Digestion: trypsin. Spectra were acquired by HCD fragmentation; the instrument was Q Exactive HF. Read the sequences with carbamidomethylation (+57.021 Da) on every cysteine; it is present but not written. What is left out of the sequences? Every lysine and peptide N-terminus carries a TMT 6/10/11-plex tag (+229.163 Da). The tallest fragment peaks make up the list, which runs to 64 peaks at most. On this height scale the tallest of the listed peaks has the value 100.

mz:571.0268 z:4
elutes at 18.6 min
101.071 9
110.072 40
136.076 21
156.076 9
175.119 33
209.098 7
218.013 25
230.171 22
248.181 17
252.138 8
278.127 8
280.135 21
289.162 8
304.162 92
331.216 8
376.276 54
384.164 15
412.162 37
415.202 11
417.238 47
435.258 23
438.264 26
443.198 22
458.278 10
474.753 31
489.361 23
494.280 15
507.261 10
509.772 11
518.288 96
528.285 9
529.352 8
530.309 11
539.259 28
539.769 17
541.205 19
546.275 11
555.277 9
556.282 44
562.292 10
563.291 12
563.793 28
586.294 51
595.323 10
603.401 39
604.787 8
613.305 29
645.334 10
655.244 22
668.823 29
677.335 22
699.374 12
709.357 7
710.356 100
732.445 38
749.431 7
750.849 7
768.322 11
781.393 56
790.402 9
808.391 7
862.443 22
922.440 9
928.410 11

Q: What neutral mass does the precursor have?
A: 2280.078 Da, from (m/z − 1.00728) × 4.

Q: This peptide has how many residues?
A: Peptide length = 15 residues.

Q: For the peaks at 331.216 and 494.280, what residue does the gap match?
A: Measured gap 163.064 versus residue mass 163.063: a match to tyrosine (Y).

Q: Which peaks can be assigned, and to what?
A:
y1 175.119
y2 304.162
y5(2+) 417.238
y6(2+) 474.753
y7(2+) 556.282
y8(2+) 613.305
y9(2+) 677.335
y10(2+) 750.849
b1 331.216
b2 494.280
b3 595.323
b4 710.356
b5 781.393
y8-NH3(2+) 604.787
y9-NH3(2+) 668.823
immonium Q 101.071
immonium Y 136.076
intact tag 230.171

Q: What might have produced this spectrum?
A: {"TYTDAM[Oxidation]QNYN[Deamidated]GKDER": 0.98}